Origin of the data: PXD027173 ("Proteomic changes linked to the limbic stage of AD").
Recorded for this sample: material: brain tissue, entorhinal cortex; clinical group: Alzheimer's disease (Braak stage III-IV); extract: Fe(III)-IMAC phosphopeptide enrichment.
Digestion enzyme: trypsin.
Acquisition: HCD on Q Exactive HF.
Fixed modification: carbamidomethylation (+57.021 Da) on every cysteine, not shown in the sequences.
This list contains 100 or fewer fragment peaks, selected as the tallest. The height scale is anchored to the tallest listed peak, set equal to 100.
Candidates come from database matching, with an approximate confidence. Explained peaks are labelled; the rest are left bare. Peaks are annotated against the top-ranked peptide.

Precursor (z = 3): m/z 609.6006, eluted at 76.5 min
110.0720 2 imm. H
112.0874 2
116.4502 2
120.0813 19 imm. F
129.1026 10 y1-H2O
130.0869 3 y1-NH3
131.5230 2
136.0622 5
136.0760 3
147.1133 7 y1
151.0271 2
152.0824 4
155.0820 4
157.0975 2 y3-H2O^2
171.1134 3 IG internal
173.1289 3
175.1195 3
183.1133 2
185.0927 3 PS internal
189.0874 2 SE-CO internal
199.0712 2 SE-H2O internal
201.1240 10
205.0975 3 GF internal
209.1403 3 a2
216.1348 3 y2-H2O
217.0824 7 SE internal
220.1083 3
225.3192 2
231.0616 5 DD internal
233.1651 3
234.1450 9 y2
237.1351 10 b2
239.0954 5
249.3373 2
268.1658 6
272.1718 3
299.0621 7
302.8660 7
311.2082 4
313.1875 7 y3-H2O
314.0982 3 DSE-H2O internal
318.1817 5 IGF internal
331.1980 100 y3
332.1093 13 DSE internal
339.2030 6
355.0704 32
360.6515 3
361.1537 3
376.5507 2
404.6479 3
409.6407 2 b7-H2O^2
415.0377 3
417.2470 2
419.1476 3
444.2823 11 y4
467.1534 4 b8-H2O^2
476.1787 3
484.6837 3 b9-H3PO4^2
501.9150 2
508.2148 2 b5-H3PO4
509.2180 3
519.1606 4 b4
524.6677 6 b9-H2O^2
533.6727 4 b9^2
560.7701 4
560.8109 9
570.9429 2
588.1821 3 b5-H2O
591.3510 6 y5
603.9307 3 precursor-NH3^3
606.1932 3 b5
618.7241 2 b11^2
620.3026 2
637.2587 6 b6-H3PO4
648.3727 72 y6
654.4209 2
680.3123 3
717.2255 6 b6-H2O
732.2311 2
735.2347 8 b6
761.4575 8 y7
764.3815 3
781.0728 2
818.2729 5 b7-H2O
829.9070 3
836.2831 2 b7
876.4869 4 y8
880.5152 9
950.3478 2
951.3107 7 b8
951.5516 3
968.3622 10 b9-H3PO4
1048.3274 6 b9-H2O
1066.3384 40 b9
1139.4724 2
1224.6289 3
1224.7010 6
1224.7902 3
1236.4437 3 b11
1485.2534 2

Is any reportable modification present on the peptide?
Yes. Mods: phosphorylation on S3.

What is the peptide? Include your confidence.
VHS[+79.9663]DSETDDIGFIPSK [0.98]

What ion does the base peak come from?
The m/z 331.1980 peak is y3, meaning the last 3 residues (PSK), charge 1+.